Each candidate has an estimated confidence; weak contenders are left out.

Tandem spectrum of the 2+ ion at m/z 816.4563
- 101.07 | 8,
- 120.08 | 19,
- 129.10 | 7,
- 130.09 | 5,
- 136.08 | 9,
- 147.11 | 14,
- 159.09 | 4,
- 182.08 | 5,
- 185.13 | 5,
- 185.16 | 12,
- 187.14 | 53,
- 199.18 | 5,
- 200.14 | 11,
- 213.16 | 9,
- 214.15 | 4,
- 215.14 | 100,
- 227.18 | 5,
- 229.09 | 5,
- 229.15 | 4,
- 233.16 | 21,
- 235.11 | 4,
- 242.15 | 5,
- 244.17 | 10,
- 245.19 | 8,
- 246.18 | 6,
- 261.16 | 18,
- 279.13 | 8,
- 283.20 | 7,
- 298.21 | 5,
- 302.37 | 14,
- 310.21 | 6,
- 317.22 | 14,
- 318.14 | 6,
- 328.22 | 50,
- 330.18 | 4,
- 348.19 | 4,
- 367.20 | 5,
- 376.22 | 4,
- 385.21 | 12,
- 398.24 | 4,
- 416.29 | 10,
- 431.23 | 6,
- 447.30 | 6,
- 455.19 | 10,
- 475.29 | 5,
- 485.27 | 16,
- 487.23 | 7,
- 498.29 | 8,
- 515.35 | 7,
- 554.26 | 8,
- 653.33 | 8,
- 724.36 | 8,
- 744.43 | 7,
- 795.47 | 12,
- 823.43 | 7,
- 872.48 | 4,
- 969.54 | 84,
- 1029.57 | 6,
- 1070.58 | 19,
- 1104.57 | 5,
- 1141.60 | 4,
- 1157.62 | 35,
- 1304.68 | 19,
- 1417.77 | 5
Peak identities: 147.11: y1 +K; 246.18: y2 +V; 317.22: y3 +A; 416.29: y4 +V; 515.35: y5 +V; 744.43: y7 +ND; 872.48: y8 +Q; 969.54: y9 +P; 485.27: y9^2; 1070.58: y10 +T; 1157.62: y11 +S; 1304.68: y12 +F; 1417.77: y13 +L; 215.14: b2 +TL; 328.22: b3 +L; 475.29: b4 +F; 129.10: y1-18; 130.09: y1-17; 229.15: y2-17; 310.21: b3-18; 187.14: a2; 447.30: a4; 199.18: LL-28 internal; 227.18: LL internal; 233.16: LF-28 internal; 235.11: FS internal; 261.16: LF internal; 330.18: LFS-18 internal; 348.19: LFS internal; 385.21: DVVA internal; 455.19: PQND internal; 554.26: PQNDV internal; 653.33: PQNDVV internal; 101.07: immonium Q; 120.08: immonium F
Sequence: TLLFSTPQNDVVAVK
Estimated probability: 0.99
PTMs: none
Matched intensity: 75%
Cleavages seen: 12 of 14
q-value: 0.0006
Organism: Legionella pneumophila
Order taken from the database: T1-L2, N9-D10

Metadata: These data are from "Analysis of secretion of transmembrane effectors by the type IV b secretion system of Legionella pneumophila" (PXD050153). Sample source (organism): Legionella pneumophila. The enzyme used for digestion was trypsin. Tandem mass spectra were obtained on Q Exactive by means of HCD fragmentation.